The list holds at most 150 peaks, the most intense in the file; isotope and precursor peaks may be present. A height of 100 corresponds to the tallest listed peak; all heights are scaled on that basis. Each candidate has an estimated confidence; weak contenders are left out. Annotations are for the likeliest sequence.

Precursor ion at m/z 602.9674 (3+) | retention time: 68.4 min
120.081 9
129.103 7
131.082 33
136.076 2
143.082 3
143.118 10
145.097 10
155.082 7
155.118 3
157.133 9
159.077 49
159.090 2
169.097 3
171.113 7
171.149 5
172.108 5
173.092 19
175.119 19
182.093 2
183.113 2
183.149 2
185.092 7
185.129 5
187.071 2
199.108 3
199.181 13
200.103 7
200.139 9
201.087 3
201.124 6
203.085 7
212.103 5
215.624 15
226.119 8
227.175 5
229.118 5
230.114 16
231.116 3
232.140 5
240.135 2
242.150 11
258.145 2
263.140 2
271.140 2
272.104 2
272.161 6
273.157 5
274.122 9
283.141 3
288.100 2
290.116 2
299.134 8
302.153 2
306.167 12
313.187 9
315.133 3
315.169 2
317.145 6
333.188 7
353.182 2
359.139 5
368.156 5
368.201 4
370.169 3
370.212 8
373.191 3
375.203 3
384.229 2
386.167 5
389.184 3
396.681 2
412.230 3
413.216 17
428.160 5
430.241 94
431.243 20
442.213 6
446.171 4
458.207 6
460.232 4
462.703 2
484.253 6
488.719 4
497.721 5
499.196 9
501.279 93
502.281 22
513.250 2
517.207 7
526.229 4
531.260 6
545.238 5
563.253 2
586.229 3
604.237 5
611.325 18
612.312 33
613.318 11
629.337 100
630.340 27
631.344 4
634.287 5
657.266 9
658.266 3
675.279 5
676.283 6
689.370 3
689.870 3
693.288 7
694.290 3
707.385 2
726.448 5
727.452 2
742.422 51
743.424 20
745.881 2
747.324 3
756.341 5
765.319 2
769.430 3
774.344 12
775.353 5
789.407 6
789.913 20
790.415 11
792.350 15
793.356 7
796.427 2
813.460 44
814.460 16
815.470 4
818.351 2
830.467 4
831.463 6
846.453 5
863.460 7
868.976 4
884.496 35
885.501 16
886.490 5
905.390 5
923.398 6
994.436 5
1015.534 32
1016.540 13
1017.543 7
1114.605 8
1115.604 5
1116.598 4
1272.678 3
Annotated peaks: 131.082 [a2]; 143.082 [internal-AA]; 143.118 [internal-AV-CO]; 157.133 [internal-AI-CO]; 159.077 [b2]; 169.097 [internal-AP]; 171.113 [internal-AV]; 172.108 [internal-QA-CO]; 175.119 [y1]; 185.129 [internal-AI]; 199.108 [internal-PT]; 200.103 [internal-QA]; 203.085 [internal-MA]; 212.103 [b3-H2O]; 215.624 [y4 2+]; 230.114 [b3]; 231.116 [internal-VM]; 232.140 [y2]; 240.135 [internal-SAV-H2O]; 242.150 [internal-IQ]; 258.145 [internal-SAV]; 272.104 [internal-MSA-H2O]; 274.122 [internal-MAA]; 290.116 [internal-MSA]; 299.134 [b4-H2O]; 302.153 [internal-AVM]; 306.167 [y6-H2O 2+]; 313.187 [internal-AIQ]; 315.169 [y6 2+]; 317.145 [b4]; 333.188 [y3]; 373.191 [internal-AVMA]; 384.229 [internal-AAIQ]; 386.167 [b5-H2O]; 389.184 [internal-MSAV]; 412.230 [y4-H2O]; 413.216 [y4-NH3]; 430.241 [y4]; 431.243 [y4 isotope]; 484.253 [y5-NH3]; 501.279 [y5]; 502.281 [y5 isotope]; 517.207 [b6-H2O]; 611.325 [y6-H2O]; 612.312 [y6-NH3]; 613.318 [y6-NH3 isotope]; 629.337 [y6]; 630.340 [y6 isotope]; 631.344 [y6 2nd isotope]; 675.279 [b8-H2O]; 693.288 [b8]; 694.290 [b8 isotope]; 742.422 [y7]; 743.424 [y7 isotope]; 745.881 [y15 2+]; 774.344 [b9-H2O]; 775.353 [b9-H2O isotope]; 792.350 [b9]; 793.356 [b9 isotope]; 796.427 [y8-NH3]; 813.460 [y8]; 814.460 [y8 isotope]; 815.470 [y8 2nd isotope]; 884.496 [y9]; 885.501 [y9 isotope]; 886.490 [y9 2nd isotope]; 905.390 [b10-H2O]; 923.398 [b10]; 994.436 [b11]; 1015.534 [y10]; 1016.540 [y10 isotope]; 1017.543 [y10 2nd isotope]; 1114.605 [y11]; 1115.604 [y11 isotope]; 1116.598 [y11 2nd isotope]; 1272.678 [y13]
Sequence: SAASSMSAVMAAIQAPTGR
ID confidence: 99%
Chemical formula: C73H127N23O26S2 | Theoretical neutral mass: 1805.8764 Da | Bond coverage: 15 of 18 | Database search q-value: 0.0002 | Observed mass: 1805.880 Da | Stretches of unproven order: S1-A2, S5-M6, S7-A8

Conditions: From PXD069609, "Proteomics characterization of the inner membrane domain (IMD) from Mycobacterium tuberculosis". The material is from Mycobacterium tuberculosis TBR27. Sample details: material: inner membrane domain fraction; medium: Middlebrook 7H9 with OADC. Digest: trypsin. Note that the instrument was Q Exactive.